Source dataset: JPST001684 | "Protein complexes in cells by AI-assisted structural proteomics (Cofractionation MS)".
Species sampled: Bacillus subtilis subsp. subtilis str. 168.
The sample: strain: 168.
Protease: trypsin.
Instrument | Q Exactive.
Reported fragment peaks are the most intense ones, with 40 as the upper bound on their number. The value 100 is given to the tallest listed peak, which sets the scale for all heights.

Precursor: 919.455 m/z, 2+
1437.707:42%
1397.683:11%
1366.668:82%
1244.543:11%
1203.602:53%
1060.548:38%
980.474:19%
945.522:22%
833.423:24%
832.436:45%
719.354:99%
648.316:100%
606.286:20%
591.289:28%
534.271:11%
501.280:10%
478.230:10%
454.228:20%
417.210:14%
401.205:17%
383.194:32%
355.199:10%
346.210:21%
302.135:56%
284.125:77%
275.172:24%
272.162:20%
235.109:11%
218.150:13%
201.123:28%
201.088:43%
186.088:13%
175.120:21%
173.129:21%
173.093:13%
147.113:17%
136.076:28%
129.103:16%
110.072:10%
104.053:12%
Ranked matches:
1. AETVAYE[Methyl]DLLAGGGMAGAK (confidence 90%)
Mods: methylation on E7
Theoretical neutral mass: 1836.8928 Da
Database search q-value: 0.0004
Protein's organism: Bacillus subtilis
Neutral mass: 1836.895 Da
Annotation:
y1 147.113
y2 218.150
y3 275.172
y4 346.210
y6 534.271
y7 591.289
y8 648.316
y9 719.354
y10 832.436
y11 945.522
y12 1060.548
y13 1203.602
y14 1366.668
y15 1437.707
b2 201.088
b3 302.135
b4 401.205
y1-H2O 129.103
y2-NH3 201.123
b3-H2O 284.125
b4-H2O 383.194
b5-H2O 454.228
a2 173.093
int(AGG) 186.088
int(AY) 235.109
int(TVA) 272.162
immonium M 104.053
immonium Y 136.076